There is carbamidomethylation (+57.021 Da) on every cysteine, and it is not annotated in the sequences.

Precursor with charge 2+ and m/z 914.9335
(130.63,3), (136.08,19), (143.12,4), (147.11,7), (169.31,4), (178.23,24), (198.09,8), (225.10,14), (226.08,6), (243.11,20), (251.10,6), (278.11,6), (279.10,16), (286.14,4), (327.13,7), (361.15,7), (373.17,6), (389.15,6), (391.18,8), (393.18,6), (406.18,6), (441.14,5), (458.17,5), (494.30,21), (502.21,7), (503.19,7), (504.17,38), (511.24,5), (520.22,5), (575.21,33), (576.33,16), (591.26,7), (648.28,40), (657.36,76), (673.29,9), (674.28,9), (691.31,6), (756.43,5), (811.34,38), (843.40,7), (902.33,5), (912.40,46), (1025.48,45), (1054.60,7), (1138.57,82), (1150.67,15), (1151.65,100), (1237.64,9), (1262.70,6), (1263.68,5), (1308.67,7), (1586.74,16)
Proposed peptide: QNYDAVLLTYGAEEDK (confidence 0.99)
Modified residues: none | Chemical formula: C80H121N19O30 | Precursor mass error: -0.1 ppm | Matched intensity: 59% | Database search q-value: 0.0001 | From protein: NADPH:adrenodoxin oxidoreductase, mitochondrial (LOC113492602, A0A7E5VCB2) | Protein's organism: Trichoplusia ni | Neutral mass: 1827.852 Da
Peak assignments: 136.08 [imm(Y)] | 147.11 [y1] | 225.10 [b2-H2O] | 226.08 [b2-NH3] | 243.11 [b2] | 251.10 [internal-YD-CO] | 278.11 [internal-NY] | 279.10 [internal-YD] | 286.14 [internal-DAV] | 373.17 [y3-H2O] | 389.15 [b3-NH3] | 391.18 [y3] | 406.18 [b3] | 502.21 [y4-H2O] | 503.19 [b4-H2O] | 504.17 [b4-NH3] | 520.22 [y4] | 575.21 [b5-NH3] | 591.26 [y5] | 648.28 [y6] | 673.29 [b6-H2O] | 674.28 [b6-NH3] | 691.31 [b6] | 811.34 [y7] | 912.40 [y8] | 1025.48 [y9] | 1138.57 [y10] | 1237.64 [y11] | 1308.67 [y12]

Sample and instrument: The study's record names Spodoptera frugiperda and Trichoplusia ni. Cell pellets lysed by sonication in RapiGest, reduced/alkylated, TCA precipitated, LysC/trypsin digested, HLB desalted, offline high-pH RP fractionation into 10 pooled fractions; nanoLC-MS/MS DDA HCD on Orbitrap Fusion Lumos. Sample details: strain: High Five; material: cells; extract: tryptic peptides, high pH reversed-phase prefractionated; method: MaxQuant Andromeda peak list, HCD FTMS. Enzymatic digestion was performed using trypsin. The software merged each recognised isotope cluster into one peak at charge 1.